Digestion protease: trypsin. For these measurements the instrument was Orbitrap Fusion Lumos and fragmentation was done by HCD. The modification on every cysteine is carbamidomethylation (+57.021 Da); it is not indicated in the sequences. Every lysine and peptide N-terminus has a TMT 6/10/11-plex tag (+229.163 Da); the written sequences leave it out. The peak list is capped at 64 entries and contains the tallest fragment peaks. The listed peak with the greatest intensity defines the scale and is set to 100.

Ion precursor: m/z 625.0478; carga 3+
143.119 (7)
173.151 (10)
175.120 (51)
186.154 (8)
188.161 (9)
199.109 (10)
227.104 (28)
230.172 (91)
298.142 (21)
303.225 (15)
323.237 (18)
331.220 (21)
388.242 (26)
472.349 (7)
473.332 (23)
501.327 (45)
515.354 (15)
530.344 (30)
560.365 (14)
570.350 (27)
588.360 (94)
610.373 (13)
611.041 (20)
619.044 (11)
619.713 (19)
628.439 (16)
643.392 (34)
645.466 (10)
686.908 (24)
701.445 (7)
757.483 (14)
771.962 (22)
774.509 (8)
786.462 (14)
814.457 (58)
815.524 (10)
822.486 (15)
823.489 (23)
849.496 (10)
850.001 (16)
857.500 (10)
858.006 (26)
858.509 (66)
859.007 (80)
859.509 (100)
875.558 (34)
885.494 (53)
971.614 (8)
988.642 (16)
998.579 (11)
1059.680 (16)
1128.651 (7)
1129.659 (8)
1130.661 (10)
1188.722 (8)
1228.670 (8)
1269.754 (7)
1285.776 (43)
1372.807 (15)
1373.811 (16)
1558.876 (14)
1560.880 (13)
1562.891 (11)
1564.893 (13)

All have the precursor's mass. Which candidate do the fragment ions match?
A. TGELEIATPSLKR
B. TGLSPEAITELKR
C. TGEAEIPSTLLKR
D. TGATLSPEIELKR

Chosen: B (TGLSPEAITELKR).

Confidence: 0.99
Fragment ions:
175.120: y(1)
199.109: int(PE-28)
227.104: int(PE)
230.172: whole tag
298.142: int(PEA)
303.225: a(1)
323.237: y(3)^2
331.220: b(1)
388.242: b(2)
473.332: a(3)
501.327: b(3)
515.354: y(2)-17
530.344: y(7)^2
560.365: a(4)
570.350: b(4)-18
588.360: b(4)
619.044: precursor-18^3
628.439: y(3)-17
643.392: y(9)^2
645.466: y(3)
686.908: y(10)^2
701.445: int(TELK)
757.483: y(4)-17
771.962: y(12)^2
774.509: y(4)
786.462: a(6)
814.457: b(6)
857.500: a(7)
875.558: y(5)
885.494: b(7)
971.614: y(6)-17
988.642: y(6)
998.579: b(8)
1059.680: y(7)
1188.722: y(8)
1228.670: b(10)
1285.776: y(9)
1372.807: y(10)
1373.811: y(10) M+1